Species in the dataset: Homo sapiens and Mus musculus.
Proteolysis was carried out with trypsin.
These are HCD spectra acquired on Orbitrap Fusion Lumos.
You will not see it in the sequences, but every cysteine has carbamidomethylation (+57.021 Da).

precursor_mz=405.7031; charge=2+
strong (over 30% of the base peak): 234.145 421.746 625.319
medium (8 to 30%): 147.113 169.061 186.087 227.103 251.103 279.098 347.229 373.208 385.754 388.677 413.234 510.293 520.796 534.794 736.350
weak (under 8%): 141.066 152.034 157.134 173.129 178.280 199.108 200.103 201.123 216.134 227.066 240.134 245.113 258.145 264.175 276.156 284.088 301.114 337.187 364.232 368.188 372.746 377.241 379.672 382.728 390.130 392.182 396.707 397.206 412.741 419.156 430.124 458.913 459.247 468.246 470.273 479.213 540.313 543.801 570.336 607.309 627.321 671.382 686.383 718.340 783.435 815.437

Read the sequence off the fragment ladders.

The precursor has m/z 405.7031 and charge 2+, which gives a neutral mass of 809.392 Da.

Start at 19.018 (water plus a proton) and follow the y series from the C-terminus:
y1 147.113: +128.095 = K
y2 234.145: +87.032 = S
y3 347.229: +113.084 = L/I
y4 510.293: +163.064 = Y
y5 625.319: +115.026 = D
Whole peptide (MH+) minus the last y ion: 185.08 = a gap, perhaps A + N, or G + Q

Take a proton (1.007) as the start and read the b series from the N-terminus:
b2 186.087: +185.080 = a gap, perhaps A + N, or G + Q
b3 301.114: +115.027 = D

From these steps alone: <gap 185.080>DYLSK. I and L are not distinguished.

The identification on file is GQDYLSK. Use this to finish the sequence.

185.080 Da is GQ, whose residues add up to 185.080.
The whole peptide comes to 809.392 Da, against 809.392 measured.

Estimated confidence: 0.99
Assignments: 147.11 [y1]; 169.06 [b2-17]; 186.09 [b2]; 216.13 [y2-18]; 234.15 [y2]; 284.09 [b3-17]; 301.11 [b3]; 347.23 [y3]; 368.19 [y6-18^2]; 392.18 [internal DYL]; 479.21 [internal DYLS]; 510.29 [y4]; 607.31 [y5-18]; 625.32 [y5]; 736.35 [y6-17]